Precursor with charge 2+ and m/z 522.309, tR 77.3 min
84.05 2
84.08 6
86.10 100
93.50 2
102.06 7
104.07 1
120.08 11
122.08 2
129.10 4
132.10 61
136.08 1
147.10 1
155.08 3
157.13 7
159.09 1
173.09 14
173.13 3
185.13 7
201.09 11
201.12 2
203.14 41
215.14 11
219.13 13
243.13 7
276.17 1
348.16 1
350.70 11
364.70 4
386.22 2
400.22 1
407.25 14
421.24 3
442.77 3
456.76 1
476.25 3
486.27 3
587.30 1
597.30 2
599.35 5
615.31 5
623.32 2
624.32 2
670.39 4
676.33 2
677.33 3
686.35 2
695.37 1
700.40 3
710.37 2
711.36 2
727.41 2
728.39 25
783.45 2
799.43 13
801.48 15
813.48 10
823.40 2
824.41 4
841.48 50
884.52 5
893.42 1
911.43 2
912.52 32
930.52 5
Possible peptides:
* LESRELLAL	0.95
Chemical formula: C46H82N12O15
Theoretical neutral mass: 1042.6023 Da
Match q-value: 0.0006
Species: Homo sapiens
Precursor neutral mass: 1042.603 Da
Order not shown by the fragments: S3-R4
Ion assignments: 132.10 [y(1)] | 203.14 [y(2)] | 801.48 [y(7)] | 930.52 [y(8)] | 243.13 [b(2)] | 486.27 [b(4)] | 615.31 [b(5)] | 728.39 [b(6)] | 364.70 [b(6) 2+] | 841.48 [b(7)] | 421.24 [b(7) 2+] | 912.52 [b(8)] | 456.76 [b(8) 2+] | 185.13 [y(2)-H2O] | 597.30 [b(5)-H2O] | 215.14 [a(2)] | 700.40 [a(6)] | 813.48 [a(7)] | 884.52 [a(8)] | 84.05 [immonium E-H2O] | 86.10 [immonium L/I] | 102.06 [immonium E]

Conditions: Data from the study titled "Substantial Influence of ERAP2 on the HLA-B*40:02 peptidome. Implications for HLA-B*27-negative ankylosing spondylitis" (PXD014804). Organism(s): Homo sapiens. The sample: strain: HMy2.C1R transfected with HLA-B*40:02; material: B lymphoblastoid cells; extract: HLA class I-bound peptides (W6/32 immunoaffinity, acid elution). Prep note: protease digestion skipped. Instrument: Q Exactive, HCD.